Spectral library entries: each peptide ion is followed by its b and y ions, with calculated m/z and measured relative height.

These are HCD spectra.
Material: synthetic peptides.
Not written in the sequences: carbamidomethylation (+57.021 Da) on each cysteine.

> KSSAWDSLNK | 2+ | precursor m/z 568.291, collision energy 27
- 1007.48   100 y9
- 989.47   26 b9
- 920.45   44 y8
- 875.43   22 b8
- 833.42   12 y7
- 762.38   25 y6
- 675.31   23 b6
- 576.30   14 y5
- 560.28   32 b5
- 495.24   2 b9++
- 461.27   29 y4
- 374.24   3 y3
- 374.20   4 b4
- 303.17   2 b3
- 261.16   24 y2
- 216.13   10 b2
- 147.11   18 y1

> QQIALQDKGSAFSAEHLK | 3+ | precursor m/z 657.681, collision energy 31
- 1289.65   13 y12
- 1174.62   6 y11
- 1046.53   59 y10
- 989.51   15 y9
- 921.99   4 y17++
- 902.47   25 y8
- 857.96   68 y16++
- 831.44   51 y7
- 801.42   100 y15++
- 765.90   66 y14++
- 709.36   40 y13++
- 684.37   61 y6
- 645.33   24 y12++
- 597.34   26 y5
- 587.81   25 y11++
- 526.30   19 y4
- 416.22   12 y7++
- 397.26   26 y3
- 370.21   10 b3
- 299.17   3 y5++
- 260.20   20 y2
- 257.12   30 b2
- 147.11   23 y1

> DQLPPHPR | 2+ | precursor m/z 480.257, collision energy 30
- 716.42   17 y6
- 688.34   1 b6
- 603.34   100 y5
- 551.28   1 b5
- 506.28   16 y4
- 454.23   1 b4
- 409.23   3 y3
- 358.71   2 y6++
- 357.18   7 b3
- 302.17   38 y5++
- 272.17   7 y2
- 253.65   3 y4++
- 244.09   78 b2
- 175.12   1 y1

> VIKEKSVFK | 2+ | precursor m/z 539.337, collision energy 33
- 978.60   9 y8
- 931.56   4 b8
- 865.51   100 y7
- 784.49   4 b7
- 737.42   58 y6
- 685.42   5 b6
- 608.38   24 y5
- 598.39   2 b5
- 489.80   43 y8++
- 480.28   21 y4
- 470.30   8 b4
- 466.28   1 b8++
- 433.26   72 y7++
- 393.25   6 y3
- 369.21   1 y6++
- 341.25   2 b3
- 294.18   24 y2
- 213.16   15 b2
- 147.11   29 y1

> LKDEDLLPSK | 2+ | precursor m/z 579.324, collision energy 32
- 1044.56   5 y9
- 1011.54   2 b9
- 916.46   70 y8
- 827.45   15 b7
- 801.44   11 y7
- 714.37   13 b6
- 672.39   7 y6
- 601.28   7 b5
- 557.37   9 y5
- 522.78   44 y9++
- 486.26   2 b4
- 462.76   1 b8++
- 444.28   10 y4
- 357.21   6 b3
- 331.20   100 y3
- 242.19   16 b2
- 234.14   12 y2
- 147.11   15 y1

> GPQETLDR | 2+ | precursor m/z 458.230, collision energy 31
- 761.38   79 y6
- 633.32   100 y5
- 504.28   67 y4
- 429.72   53 y7++
- 412.18   6 b4
- 403.23   20 y3
- 290.15   14 y2
- 283.14   15 b3
- 175.12   39 y1
- 155.08   58 b2

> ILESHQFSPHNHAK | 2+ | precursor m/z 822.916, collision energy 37
- 1290.62   23 b11
- 1202.58   19 y10
- 1065.52   19 y9
- 942.47   26 b8
- 937.46   86 y8
- 855.44   23 b7
- 790.40   45 y7
- 708.37   63 b6
- 703.36   100 y6
- 645.81   30 b11++
- 606.31   42 y5
- 601.79   30 y10++
- 588.79   26 b10++
- 580.31   24 b5
- 469.25   57 y4
- 356.22   22 b3
- 355.21   50 y3
- 227.18   60 b2
- 218.15   33 y2

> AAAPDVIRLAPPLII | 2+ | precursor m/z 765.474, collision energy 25
- 1398.85   1 b14
- 1387.87   1 y13
- 1316.83   4 y12
- 1285.76   16 b13
- 1219.78   1 y11
- 1104.75   1 y10
- 1075.63   2 b11
- 1005.68   2 y9
- 978.57   59 b10
- 907.54   3 b9
- 892.60   2 y8
- 794.45   1 b8
- 736.50   1 y7
- 699.93   16 b14++
- 694.44   1 y13++
- 658.92   5 y12++
- 643.39   19 b13++
- 638.35   1 b7
- 623.41   2 y6
- 586.84   18 b12++
- 552.38   100 y5
- 538.32   15 b11++
- 525.27   3 b6
- 489.79   5 b10++
- 455.32   5 y4
- 454.27   1 b9++
- 426.20   1 b5
- 397.73   1 b8++
- 358.27   1 y3
- 311.17   1 b4
- 245.19   24 y2
- 214.12   6 b3
- 143.08   6 b2
- 132.10   2 y1

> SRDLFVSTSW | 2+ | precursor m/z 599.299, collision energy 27
- 993.50   100 b9
- 906.47   62 b8
- 805.42   36 b7
- 726.35   3 y6
- 718.39   87 b6
- 619.32   27 b5
- 579.28   4 y5
- 480.21   13 y4
- 472.25   7 b4
- 403.21   3 b7++
- 393.18   9 y3
- 359.70   7 b6++
- 359.17   3 b3
- 292.13   90 y2
- 205.10   85 y1

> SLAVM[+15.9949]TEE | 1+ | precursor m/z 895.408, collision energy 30
- 748.35   8 b7
- 695.29   10 y6
- 624.25   23 y5
- 619.31   14 b6
- 525.19   100 y4
- 518.26   41 b5
- 371.23   47 b4
- 277.10   8 y2
- 272.16   56 b3
- 201.12   12 b2

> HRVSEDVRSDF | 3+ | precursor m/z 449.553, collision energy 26
- 954.42   7 y8
- 867.38   16 y7
- 738.34   52 y6
- 724.34   19 b6
- 623.31   52 y5
- 609.31   8 b5
- 605.30   40 y10++
- 591.29   99 b10++
- 533.77   6 b9++
- 524.25   21 y4
- 490.26   15 b8++
- 412.21   6 b7++
- 362.67   100 b6++
- 305.16   39 b5++
- 294.17   12 b2
- 240.64   13 b4++
- 166.09   93 y1
- 147.59   8 b2++